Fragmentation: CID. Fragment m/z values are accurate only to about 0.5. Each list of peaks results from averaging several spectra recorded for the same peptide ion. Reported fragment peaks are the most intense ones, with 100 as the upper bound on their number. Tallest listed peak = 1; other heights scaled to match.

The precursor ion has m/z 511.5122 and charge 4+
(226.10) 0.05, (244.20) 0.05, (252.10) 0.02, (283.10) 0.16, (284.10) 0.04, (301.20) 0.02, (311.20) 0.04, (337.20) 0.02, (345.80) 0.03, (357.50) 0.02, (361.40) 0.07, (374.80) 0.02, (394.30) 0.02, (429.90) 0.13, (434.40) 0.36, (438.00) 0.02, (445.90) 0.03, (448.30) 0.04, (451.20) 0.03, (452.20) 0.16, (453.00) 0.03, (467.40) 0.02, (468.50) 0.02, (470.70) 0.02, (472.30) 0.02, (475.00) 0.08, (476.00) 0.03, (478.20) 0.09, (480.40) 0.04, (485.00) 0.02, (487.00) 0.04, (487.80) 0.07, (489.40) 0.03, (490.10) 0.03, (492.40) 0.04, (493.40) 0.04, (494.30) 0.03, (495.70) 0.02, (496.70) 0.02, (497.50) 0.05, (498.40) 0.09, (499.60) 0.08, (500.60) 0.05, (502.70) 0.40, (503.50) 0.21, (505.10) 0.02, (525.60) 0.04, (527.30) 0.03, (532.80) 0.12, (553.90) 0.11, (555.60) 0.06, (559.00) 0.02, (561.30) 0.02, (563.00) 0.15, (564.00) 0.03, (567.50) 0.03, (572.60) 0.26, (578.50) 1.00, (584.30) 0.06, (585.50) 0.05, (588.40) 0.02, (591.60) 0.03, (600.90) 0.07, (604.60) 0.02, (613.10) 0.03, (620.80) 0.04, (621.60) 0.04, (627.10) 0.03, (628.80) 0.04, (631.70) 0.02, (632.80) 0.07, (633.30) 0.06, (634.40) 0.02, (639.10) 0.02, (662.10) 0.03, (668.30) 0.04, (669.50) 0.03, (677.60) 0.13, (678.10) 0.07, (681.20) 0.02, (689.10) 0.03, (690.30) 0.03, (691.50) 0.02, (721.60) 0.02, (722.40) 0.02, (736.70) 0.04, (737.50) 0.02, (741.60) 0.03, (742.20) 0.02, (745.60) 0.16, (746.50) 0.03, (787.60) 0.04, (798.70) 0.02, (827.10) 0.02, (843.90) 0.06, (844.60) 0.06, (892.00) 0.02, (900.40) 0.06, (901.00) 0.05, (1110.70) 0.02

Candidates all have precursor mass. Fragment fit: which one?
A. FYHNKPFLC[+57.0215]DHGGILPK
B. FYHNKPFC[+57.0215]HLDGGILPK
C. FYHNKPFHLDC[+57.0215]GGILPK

A, sequence FYHNKPFLC[+57.0215]DHGGILPK.

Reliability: 0.99
Interpreted peaks: 244.20 -> y2, 527.30 -> y5, 584.30 -> y6, 677.60 -> y12^2, 532.80 -> y14^3, 578.50 -> y15^3, 311.20 -> b2, 448.30 -> b3, 690.30 -> b5, 563.00 -> b14^3, 283.10 -> a2, 452.20 -> y12^3 or y4-H2O